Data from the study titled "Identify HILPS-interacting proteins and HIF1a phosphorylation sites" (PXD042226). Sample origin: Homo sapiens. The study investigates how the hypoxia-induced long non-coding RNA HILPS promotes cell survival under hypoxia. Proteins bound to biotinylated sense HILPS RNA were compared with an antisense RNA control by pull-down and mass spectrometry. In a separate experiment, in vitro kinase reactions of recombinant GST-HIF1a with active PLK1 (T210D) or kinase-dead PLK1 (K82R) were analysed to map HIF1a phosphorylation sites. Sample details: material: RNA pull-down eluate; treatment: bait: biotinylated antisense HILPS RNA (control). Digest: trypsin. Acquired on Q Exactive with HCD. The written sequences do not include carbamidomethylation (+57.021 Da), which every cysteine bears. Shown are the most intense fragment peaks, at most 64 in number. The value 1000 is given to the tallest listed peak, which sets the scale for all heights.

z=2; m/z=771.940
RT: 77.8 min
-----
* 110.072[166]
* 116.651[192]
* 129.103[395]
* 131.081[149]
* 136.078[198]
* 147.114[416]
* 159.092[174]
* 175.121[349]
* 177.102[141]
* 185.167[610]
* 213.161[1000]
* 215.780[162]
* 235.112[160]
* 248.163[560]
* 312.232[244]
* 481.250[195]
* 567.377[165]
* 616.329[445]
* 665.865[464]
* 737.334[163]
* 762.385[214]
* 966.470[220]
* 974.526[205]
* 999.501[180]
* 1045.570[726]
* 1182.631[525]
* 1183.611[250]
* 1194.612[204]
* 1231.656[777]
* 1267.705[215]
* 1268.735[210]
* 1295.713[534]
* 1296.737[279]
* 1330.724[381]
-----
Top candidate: LVVWAADRQ[Deamidated]AALTK - fairly high
PTMs: deamidation on Q9
Chemical formula: C70H115N19O20
Intensity explained: 66%
Backbone bonds with an ion: 7 of 13
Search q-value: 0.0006
Observed mass: 1541.865 Da
Residues whose order the peaks leave open: L1-V2, A6-A11
Annotated peaks:
147.114	y1
248.163	y2
974.526	y9
1045.570	y10
1231.656	y11
616.329	y11^2
1330.724	y12
665.865	y12^2
213.161	b2
312.232	b3
1182.631	b11
1295.713	b12
129.103	y1-18
185.167	a2
159.092	W immonium